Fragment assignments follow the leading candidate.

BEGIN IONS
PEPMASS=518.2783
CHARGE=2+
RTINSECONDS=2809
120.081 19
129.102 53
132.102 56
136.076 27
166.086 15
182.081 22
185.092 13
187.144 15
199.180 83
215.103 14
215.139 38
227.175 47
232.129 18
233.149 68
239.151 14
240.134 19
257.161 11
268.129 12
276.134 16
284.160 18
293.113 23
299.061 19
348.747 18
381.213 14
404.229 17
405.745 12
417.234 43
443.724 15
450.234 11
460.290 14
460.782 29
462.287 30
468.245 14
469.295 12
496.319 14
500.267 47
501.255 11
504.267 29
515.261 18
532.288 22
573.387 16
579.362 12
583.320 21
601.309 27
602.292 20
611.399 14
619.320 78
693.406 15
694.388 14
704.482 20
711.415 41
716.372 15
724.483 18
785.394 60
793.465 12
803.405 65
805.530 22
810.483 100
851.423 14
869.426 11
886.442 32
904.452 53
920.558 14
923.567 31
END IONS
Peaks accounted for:
mz,ion
120.081,immonium F
132.102,y1
185.092,int(SP)
215.139,y2-H2O
233.149,y2
239.151,b2-H2O
240.134,b2-NH3
257.161,b2
276.134,int(QF)
404.229,b3
417.234,y4
443.724,b8-H2O^2
504.267,y5
515.261,b4-NH3
532.288,b4
601.309,b5-H2O
602.292,b5-NH3
619.320,b5
716.372,b6
785.394,b7-H2O
803.405,b7
886.442,b8-H2O
904.452,b8
Leading candidate: KQFQSPSTL (prob. 99%)
Modifications: none
Chemical formula: C46H74N12O15
Precursor mass error: +2.3 ppm
Bond coverage: 7 of 8
From protein: Zinc finger and BTB domain-containing protein 38 (ZBTB38, Q8NAP3)
Position in protein: 1017-1025
Order not shown by the fragments: K1-Q2
Likely also present: ILVKHLTNV (2+), giving b2 227.175, y2 232.129, y5 583.320, b6 704.482, y6 711.415, b7 805.530, y7 810.483, y8 923.567

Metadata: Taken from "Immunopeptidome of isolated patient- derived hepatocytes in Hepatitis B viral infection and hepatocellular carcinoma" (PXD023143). organism=Homo sapiens. Protease: none. Setup: Orbitrap Fusion Lumos, HCD.